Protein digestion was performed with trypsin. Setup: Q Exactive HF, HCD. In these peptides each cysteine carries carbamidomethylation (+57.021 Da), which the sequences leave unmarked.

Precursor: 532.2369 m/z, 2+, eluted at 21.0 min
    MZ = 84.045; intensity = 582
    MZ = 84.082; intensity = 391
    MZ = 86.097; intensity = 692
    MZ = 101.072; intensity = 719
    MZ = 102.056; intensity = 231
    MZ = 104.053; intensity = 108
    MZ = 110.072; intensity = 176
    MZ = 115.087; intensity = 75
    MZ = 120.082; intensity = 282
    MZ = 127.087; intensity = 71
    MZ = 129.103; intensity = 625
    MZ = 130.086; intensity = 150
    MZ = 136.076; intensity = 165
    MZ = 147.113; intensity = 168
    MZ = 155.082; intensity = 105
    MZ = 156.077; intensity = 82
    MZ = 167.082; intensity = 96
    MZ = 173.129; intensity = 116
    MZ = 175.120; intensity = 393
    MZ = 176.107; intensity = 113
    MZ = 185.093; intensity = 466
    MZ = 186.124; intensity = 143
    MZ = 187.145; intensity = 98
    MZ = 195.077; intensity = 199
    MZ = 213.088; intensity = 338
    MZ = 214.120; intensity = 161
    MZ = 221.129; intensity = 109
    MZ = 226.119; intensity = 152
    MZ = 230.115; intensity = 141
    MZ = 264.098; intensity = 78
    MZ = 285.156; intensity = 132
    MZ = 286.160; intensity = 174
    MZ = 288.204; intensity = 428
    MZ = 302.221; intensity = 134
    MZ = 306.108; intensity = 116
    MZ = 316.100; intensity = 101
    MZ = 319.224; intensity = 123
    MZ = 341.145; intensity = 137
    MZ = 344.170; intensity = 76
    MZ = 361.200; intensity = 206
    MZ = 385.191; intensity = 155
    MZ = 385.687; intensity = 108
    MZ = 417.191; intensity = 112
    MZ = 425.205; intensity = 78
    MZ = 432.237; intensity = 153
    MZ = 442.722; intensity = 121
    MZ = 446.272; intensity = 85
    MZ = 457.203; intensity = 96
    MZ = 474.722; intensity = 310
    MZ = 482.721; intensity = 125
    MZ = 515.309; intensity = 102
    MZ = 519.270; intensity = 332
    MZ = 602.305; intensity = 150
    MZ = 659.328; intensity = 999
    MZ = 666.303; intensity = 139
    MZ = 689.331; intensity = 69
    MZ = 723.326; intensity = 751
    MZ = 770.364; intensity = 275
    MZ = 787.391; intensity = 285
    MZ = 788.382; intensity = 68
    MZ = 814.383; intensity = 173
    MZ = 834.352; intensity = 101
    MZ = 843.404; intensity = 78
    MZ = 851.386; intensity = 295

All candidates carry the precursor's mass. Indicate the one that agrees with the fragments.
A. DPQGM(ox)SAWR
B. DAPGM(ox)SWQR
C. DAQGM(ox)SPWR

A
The b and y ions that match come to 10 for A, 4 for B and 3 for C.

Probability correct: 99%
Peak assignments: 84.045 (imm. Q-NH3), 101.072 (imm. Q), 104.053 (imm. M), 175.120 (y1), 185.093 (a2), 195.077 (b2-H2O), 213.088 (b2), 341.145 (b3), 344.170 (y2-NH3), 361.200 (y2), 417.191 (y7-H2O++), 432.237 (y3), 442.722 (y8-CH4SO++), 474.722 (y8++), 519.270 (y4), 602.305 (y5-CH4SO), 659.328 (y6-CH4SO), 666.303 (y5), 723.326 (y6), 787.391 (y7-CH4SO), 834.352 (y7-NH3), 851.386 (y7)